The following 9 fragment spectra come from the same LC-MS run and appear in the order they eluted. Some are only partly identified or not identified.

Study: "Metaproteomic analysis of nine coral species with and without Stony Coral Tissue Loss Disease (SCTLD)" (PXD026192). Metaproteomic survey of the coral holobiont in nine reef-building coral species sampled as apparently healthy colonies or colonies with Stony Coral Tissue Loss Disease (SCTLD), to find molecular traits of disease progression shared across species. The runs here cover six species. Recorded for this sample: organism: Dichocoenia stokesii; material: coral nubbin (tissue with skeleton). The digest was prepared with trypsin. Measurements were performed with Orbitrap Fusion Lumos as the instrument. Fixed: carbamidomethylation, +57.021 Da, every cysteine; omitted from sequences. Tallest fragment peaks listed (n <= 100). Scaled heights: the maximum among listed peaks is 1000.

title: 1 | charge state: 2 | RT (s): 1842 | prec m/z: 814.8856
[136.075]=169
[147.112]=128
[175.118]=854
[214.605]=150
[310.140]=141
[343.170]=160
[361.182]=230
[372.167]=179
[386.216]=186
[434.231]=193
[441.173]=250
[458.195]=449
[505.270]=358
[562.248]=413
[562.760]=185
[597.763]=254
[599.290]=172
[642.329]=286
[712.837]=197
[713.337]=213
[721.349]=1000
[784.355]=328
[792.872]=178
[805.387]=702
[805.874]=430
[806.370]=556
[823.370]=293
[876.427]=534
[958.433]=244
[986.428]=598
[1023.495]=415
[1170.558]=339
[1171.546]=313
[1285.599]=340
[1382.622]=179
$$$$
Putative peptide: ADRDFFAYHASTAR as its M+1 isotope [almost certain]
Calculated monoisotopic mass: 1626.7539 Da | Share of listed intensity explained: 83% | Residues the ladder does not order: A1-D2, S11-T12
Assignments:
imm(Y) 136.08
y1 175.12
b3 343.17
int AYH 372.17
y4 434.23
b4-NH3 441.17
b4 458.20
y5 505.27
b9++ 562.25
b10++ 597.76
y6 642.33
y12-NH3++ 712.84
y12-NH3++ iso1 713.34
y12++ 721.35
y7 805.39
parent-NH3++ 805.87
parent-NH3++ iso1 806.37
b7 823.37
y8 876.43
a8 958.43
b8 986.43
y9 1023.50
y10 1170.56
y11 1285.60
b12 1382.62

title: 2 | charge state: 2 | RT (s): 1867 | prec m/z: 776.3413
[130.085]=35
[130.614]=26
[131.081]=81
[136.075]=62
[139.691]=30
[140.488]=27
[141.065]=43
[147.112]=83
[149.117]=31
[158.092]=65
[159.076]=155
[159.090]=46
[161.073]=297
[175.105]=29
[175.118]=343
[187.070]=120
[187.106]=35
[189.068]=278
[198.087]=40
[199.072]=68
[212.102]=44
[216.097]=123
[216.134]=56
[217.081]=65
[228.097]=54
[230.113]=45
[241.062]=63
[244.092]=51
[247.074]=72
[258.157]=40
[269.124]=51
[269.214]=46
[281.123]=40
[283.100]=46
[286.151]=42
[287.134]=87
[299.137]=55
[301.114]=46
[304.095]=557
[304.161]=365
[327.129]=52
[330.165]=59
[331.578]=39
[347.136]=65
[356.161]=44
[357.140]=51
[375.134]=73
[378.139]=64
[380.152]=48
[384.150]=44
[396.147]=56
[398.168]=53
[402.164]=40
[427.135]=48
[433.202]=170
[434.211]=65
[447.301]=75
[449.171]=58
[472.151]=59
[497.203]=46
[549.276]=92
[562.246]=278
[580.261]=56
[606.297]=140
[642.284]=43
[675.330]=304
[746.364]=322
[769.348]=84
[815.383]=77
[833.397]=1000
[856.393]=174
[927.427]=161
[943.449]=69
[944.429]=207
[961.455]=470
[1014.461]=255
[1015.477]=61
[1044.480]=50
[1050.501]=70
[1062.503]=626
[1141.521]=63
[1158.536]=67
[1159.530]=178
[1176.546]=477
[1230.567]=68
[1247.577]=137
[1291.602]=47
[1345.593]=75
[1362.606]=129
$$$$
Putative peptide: GMDANTQSALEEER as its M+1 isotope [almost certain]
Calculated monoisotopic mass: 1549.6678 Da | Share of listed intensity explained: 71% | Residues the ladder does not order: G1-M2
Assignments:
int SA-CO 131.08
int SA-H2O 141.07
y1-NH3 158.09
int SA 159.08
a2 161.07
y1 175.12
int DA 187.07
b2 189.07
int NT-H2O 198.09
int TQ-H2O 212.10
int NT 216.10
int TQ 230.11
int MD 247.07
y2-H2O 286.15
y2-NH3 287.13
int DAN 301.11
b3 304.10
y2 304.16
a4 347.14
b4 375.13
y3 433.20
b5-NH3 472.15
y4 562.25
y10-NH3++ 580.26
y5 675.33
y6 746.36
y7-H2O 815.38
y7 833.40
y8-H2O 943.45
y8-NH3 944.43
y8 961.46
y9 1062.50
y10-H2O 1158.54
y10-H2O iso1 1159.53
y10 1176.55
y11 1247.58
y12-NH3 1345.59
y12 1362.61

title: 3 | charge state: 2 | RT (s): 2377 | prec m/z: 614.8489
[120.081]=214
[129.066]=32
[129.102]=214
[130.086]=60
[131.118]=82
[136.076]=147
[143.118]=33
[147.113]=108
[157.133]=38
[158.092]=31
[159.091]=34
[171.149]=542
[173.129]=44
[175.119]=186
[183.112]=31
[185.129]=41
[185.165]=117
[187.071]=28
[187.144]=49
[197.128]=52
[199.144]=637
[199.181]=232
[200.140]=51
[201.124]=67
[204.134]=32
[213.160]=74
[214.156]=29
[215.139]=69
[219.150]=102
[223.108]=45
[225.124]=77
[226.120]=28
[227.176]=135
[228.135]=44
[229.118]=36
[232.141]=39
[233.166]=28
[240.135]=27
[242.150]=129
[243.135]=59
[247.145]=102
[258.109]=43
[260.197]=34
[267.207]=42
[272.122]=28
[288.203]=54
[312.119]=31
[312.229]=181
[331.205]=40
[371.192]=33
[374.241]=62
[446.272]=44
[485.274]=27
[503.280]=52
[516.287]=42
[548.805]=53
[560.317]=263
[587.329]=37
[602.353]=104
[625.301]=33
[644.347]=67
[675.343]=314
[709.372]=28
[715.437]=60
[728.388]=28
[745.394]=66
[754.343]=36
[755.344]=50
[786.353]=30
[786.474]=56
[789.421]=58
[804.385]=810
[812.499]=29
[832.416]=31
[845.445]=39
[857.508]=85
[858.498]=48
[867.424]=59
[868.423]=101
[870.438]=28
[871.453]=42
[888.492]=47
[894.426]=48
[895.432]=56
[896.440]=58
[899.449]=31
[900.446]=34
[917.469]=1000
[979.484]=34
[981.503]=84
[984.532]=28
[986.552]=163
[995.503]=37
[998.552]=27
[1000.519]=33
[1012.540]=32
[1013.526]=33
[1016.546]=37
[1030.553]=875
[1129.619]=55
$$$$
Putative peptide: IQEAAIVENLK as its M+1 isotope [highly likely]
Calculated monoisotopic mass: 1226.6871 Da | Share of listed intensity explained: 13% | Residues the ladder does not order: I1-Q2
Assignments:
y1-H2O 129.10
y1-NH3 130.09
y1 147.11
a2 214.16
b2-NH3 225.12
b2 242.15
y2 260.20
b3 371.19
y3 374.24
y4-H2O 485.27
y4 503.28
y10-H2O++ 548.81
y5 602.35
y6 715.44
y7 786.47
y8 857.51
y9 986.55

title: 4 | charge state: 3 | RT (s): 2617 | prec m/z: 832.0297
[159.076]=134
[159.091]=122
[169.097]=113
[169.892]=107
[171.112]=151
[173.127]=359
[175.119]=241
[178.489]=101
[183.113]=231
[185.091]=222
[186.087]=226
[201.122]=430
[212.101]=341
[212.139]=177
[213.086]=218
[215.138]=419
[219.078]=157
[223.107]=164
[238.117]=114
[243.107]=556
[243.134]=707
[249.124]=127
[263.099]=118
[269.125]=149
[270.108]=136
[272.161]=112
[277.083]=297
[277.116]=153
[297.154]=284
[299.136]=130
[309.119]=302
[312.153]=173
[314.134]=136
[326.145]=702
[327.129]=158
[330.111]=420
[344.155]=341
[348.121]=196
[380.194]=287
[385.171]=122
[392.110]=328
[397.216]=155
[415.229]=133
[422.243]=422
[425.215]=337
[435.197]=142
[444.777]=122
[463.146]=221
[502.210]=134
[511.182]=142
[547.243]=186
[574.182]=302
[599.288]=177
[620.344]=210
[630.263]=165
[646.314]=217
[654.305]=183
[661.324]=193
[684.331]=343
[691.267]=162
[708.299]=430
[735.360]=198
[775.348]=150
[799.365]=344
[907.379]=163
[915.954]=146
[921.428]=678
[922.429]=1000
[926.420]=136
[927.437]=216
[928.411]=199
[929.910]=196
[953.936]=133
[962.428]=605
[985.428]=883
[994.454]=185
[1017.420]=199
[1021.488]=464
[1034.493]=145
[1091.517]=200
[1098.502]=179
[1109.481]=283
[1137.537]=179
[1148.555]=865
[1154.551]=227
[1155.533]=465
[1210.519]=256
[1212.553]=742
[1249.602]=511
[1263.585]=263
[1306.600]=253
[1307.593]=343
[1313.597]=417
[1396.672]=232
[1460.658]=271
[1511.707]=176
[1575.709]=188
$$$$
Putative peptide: GGQTIEAMEDFTGGLGEDFDM[+15.9949]KK as its M+2 isotope [highly likely]
Calculated monoisotopic mass: 2491.0883 Da | Share of listed intensity explained: 38% | Residues the ladder does not order: G1-Q3, I5-E9, F19-D20, M21-K23
Assignments:
b3 243.11
b4-H2O 326.15
b4-NH3 327.13
b4 344.16
y3 422.24
y5 684.33
y6-CH4SO 735.36
y6 799.37
y8-CH4SO 921.43
y8-CH4SO iso1 922.43
y7 928.41
y8 985.43
y9 1098.50
y10-H2O 1137.54
y11-CH4SO 1148.56
y10 1155.53
y11 1212.55
y12-CH4SO 1249.60
y12 1313.60
y13-CH4SO 1396.67
y13 1460.66
y14-CH4SO 1511.71
y14 1575.71

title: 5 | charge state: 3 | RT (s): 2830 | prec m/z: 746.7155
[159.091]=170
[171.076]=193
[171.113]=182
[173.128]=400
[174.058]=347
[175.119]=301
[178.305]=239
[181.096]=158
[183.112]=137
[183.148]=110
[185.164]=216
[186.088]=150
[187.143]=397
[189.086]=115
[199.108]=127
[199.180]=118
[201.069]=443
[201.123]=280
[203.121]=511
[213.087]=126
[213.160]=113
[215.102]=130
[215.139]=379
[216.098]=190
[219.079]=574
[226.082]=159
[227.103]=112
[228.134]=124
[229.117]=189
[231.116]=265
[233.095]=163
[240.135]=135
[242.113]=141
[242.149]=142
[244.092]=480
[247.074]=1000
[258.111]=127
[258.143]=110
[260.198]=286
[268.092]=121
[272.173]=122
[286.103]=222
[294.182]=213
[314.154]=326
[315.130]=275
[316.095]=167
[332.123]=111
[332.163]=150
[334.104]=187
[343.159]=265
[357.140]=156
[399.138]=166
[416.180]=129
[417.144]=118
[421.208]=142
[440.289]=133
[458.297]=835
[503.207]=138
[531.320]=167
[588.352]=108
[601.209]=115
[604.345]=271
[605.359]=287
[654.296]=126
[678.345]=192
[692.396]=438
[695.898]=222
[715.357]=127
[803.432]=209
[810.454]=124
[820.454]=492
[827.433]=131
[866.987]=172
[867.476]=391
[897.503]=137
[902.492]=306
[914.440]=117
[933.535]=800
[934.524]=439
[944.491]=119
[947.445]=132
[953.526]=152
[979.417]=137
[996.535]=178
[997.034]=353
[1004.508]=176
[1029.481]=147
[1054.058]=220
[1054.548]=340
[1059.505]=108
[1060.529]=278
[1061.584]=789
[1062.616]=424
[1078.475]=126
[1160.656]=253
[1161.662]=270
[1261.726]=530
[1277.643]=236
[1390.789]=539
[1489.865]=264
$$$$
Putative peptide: MDSTANEVE[+14.0157]SVKIQSFPTLK [more likely than not] or MDSTANEVESVK[+14.0157]IQSFPTLK [less likely]
The peaks do not settle the modification site.
Assignments (best match):
a2 219.08
b2 247.07
y2 260.20
y5-H2O++ 294.18
int ANE 315.13
b3-H2O 316.10
b3 334.10
int NEV 343.16
b4-H2O 417.14
y4-H2O 440.29
y4 458.30
y9++ 531.32
y5 605.36
y6 692.40
y12++ 695.90
y7-NH3 803.43
y7 820.45
y16++ 902.49
y8 933.54
y18++ 996.54
y18++ iso1 997.03
y19++ 1054.06
y12 1390.79
y13 1489.87

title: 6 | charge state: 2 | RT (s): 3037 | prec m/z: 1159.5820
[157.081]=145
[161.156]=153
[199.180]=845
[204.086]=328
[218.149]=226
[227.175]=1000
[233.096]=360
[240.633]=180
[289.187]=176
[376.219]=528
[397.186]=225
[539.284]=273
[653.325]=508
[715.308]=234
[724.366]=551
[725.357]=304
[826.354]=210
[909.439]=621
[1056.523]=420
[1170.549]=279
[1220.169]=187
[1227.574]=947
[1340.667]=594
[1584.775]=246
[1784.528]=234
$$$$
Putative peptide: IIMTSSTSGVLGNFGQANYSAAK as its M+1 isotope [more likely than not] or IIM[+15.9949]TSSTAGVLGNFGQANYSAAK as its M+1 isotope [less likely]
Another sequence also explains some of the peaks.
Assignments (best match):
a2 199.18
y2 218.15
b2 227.18
int MT 233.10
y3 289.19
y4 376.22
y5 539.28
y6 653.33
y7 724.37
y9 909.44
y10 1056.52
y11 1170.55
y12 1227.57
y13 1340.67

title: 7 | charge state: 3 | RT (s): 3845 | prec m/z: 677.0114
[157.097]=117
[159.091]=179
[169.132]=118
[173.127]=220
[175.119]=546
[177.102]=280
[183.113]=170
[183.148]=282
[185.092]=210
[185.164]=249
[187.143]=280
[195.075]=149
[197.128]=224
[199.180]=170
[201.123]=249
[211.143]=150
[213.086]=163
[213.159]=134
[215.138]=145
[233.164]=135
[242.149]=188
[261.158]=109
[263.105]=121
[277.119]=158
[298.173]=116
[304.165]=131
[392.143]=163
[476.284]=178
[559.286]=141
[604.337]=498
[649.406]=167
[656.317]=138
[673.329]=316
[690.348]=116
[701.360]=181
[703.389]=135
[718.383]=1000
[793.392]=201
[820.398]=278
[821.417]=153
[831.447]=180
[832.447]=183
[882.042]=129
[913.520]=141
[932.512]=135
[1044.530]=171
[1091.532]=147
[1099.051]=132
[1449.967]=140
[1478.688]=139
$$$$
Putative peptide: SPIFNNFFETINGASTIR as its M+1 isotope [almost certain]
Calculated monoisotopic mass: 2027.0112 Da | Share of listed intensity explained: 38% | Residues the ladder does not order: S1-P2, F4-N5, F8-E9, T10-I11, G13-A14, S15-I17
Assignments:
a2 157.10
y1 175.12
b2 185.09
b3 298.17
y4 476.28
b5 559.29
y6 604.34
b6 673.33
y7-NH3 701.36
y7 718.38
b7 820.40
y9 932.51
y10-NH3 1044.53

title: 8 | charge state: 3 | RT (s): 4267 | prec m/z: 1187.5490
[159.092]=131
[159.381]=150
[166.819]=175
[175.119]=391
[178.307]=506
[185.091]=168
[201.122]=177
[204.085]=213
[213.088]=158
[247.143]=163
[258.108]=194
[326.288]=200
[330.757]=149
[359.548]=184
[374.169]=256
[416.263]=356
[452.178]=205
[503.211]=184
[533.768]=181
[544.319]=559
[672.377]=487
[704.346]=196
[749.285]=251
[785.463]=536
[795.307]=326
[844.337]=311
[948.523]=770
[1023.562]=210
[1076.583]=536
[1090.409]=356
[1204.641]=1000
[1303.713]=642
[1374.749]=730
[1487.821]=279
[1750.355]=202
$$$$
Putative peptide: AADMYGWPDEPFEEMDSTLAVQQYIQQQIR as its M+1 isotope [highly likely]
Calculated monoisotopic mass: 3558.6072 Da | Share of listed intensity explained: 69% | Residues the ladder does not order: A1-D3, M4-W7, P8-T18, Q28-I29
Assignments:
imm(W) 159.09
y1 175.12
int PD-CO 185.09
int PD 213.09
b3 258.11
int EPF 374.17
y3 416.26
int EPFE 503.21
y4 544.32
y5 672.38
int PFEEMD 749.29
y6 785.46
b7 795.31
y7 948.52
y8 1076.58
y9 1204.64
y10 1303.71
y11 1374.75
y12 1487.82

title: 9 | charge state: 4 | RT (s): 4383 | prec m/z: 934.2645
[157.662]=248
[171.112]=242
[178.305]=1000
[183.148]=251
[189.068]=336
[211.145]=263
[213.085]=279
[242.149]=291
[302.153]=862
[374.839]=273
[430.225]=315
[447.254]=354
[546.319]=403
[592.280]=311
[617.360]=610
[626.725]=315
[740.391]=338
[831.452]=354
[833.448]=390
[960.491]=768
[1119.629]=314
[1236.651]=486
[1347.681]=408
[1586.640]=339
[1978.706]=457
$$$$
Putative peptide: MGLVDQLVKPLGPGLKPPAENTLQYLEDVAIQSAK as its M+1 isotope [about even]
Assignments:
int GL 171.11
int PL-CO 183.15
b2 189.07
int PL 211.15
int QL 242.15
b3 302.15
y5 546.32
y6 617.36
y8 831.45
y9 960.49
b22-H2O++ 1119.63
y11 1236.65
y12-NH3 1347.68